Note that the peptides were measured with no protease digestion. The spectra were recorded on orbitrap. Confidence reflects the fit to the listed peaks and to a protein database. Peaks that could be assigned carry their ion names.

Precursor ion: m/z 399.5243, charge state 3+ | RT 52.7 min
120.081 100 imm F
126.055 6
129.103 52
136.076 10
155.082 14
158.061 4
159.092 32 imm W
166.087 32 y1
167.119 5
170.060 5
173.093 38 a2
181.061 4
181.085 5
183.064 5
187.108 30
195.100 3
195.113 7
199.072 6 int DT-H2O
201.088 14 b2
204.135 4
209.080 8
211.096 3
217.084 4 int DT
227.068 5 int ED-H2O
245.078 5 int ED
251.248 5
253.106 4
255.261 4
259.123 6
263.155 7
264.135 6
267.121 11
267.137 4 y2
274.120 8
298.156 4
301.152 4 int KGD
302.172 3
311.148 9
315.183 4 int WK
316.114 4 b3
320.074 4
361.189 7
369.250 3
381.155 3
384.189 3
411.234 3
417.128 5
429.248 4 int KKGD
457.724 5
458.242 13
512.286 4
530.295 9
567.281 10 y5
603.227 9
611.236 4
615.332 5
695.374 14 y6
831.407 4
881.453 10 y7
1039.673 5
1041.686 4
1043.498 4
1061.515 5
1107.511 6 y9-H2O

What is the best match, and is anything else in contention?
AEDWKKGDTF (prob. 0.99)

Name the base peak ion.
Peak m/z 120.081 -> imm F: the immonium ion of phenylalanine.

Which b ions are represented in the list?
b2 and b3.